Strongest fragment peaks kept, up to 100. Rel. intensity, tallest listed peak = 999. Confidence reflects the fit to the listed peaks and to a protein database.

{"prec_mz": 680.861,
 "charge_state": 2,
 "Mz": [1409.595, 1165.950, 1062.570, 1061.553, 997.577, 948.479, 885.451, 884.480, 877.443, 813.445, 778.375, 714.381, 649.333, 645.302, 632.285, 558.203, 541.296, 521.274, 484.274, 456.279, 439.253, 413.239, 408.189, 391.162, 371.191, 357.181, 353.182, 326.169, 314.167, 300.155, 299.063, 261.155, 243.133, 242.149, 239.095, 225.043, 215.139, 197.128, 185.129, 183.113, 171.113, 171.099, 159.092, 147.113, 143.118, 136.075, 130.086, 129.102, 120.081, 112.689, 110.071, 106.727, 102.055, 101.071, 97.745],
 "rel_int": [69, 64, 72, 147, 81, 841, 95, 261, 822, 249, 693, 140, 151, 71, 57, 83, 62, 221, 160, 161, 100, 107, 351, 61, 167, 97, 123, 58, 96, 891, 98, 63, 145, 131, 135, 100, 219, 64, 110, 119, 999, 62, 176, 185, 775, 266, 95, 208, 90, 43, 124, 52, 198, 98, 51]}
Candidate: GLELAVEQIM[Oxidation]NK
Certainty: near certain
Next best: nothing close
PTMs: oxidation on M10
Intensity explained: 77%
Cleavages seen: 10 of 11
Protein match: TLP18.3, Psb32 and MOLO-1 founding protein of phosphatase (SAMN05444388_102212, A0A1M5IRN7)
Observed mass: 1359.707 Da
Stretches of unproven order: G1-L2
Annotated peaks: {"101.071": "imm. Q", "102.055": "imm. E", "129.102": "y1-H2O+", "130.086": "y1-NH3+", "143.118": "a2+", "147.113": "y1+", "171.113": "b2+", "185.129": "int LA", "215.139": "int LE-CO", "242.149": "int QI", "243.133": "int LE", "261.155": "y2+", "300.155": "b3+", "353.182": "int EQI-H2O", "371.191": "int EQI", "391.162": "y3-NH3+", "408.189": "y3+", "413.239": "b4+", "456.279": "a5+", "484.274": "b5+", "521.274": "y4+", "649.333": "y5+", "714.381": "y6-CH4SO+", "778.375": "y6+", "813.445": "y7-CH4SO+", "877.443": "y7+", "884.480": "y8-CH4SO+", "948.479": "y8+"}

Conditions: The specimen is from Flavobacterium johnsoniae. Sample details: strain: CJ1827 (streptomycin-resistant derivative of ATCC 17061); material: cell lysate; medium: Casitone Yeast Extract (CYE); extract: anti-GFP co-immunoprecipitation after DSSO cross-linking. The proteins were cleaved with trypsin. MS used: Q Exactive Plus. Charge deconvolution was applied to those fragments whose charge was readable.